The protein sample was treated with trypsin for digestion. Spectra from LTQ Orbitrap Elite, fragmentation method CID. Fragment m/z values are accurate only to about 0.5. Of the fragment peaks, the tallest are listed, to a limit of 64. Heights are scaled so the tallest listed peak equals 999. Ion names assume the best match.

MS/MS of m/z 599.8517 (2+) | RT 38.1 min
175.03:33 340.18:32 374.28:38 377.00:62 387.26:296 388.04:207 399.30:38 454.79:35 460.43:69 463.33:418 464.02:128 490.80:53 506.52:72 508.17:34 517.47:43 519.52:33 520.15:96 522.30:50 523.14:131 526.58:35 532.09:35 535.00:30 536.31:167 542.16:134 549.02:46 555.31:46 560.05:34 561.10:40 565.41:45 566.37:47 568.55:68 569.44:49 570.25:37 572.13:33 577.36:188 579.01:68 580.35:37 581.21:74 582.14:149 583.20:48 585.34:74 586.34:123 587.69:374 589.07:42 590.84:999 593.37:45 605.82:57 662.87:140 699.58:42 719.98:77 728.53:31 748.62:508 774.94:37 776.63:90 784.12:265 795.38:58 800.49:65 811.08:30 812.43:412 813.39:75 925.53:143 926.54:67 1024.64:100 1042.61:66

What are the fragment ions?
175.03  y1 +R
387.26  y3 +IV
800.49  y8
1042.61  y10 +LE
399.30  b3 +RLE
812.43  b8
925.53  b9 +I
463.33  b9²⁺
1024.64  b10 +V
555.31  y5-H2O
795.38  b8-NH3
590.84  prec-H2O²⁺
813.39  b8 iso1
926.54  b9 iso1

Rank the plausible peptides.
#1 RLEAVGADIVR (0.95)

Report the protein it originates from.
4-hydroxy-3-methylbut-2-en-1-yl diphosphate synthase (flavodoxin) (ispG, A0A1E7YLC6), residues 50 to 60.

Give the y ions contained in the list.
y1, y3, y8 and y10.